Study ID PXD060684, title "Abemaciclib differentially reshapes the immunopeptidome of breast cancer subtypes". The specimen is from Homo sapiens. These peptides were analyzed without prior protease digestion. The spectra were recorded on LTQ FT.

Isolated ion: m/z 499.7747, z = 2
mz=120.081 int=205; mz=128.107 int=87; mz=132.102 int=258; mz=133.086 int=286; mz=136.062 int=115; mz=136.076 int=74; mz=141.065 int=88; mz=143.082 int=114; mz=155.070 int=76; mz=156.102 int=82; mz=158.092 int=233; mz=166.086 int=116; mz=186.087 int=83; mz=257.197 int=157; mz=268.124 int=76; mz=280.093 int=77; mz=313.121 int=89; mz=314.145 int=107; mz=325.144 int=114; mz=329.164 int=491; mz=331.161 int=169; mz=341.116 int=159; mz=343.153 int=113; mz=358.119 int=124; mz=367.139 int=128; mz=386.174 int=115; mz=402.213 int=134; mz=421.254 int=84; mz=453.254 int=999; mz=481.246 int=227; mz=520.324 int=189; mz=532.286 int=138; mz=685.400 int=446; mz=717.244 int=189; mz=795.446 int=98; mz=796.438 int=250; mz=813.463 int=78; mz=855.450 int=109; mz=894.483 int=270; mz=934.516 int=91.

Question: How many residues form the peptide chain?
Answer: Its length is 9 residues.

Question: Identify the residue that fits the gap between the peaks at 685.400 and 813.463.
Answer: The match is glutamine (Q): gap 128.063, residue mass 128.059.

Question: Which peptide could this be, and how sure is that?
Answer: NAQGLLHVF 99%

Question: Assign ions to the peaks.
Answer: 166.086: y1+ +F | 402.213: y3+ +HV | 685.400: y6+ +GLL | 813.463: y7+ +Q | 186.087: b2+ +NA | 314.145: b3+ +Q | 796.438: y7-NH3+ | 158.092: a2+ | 421.254: int. GLLH | 120.081: F immonium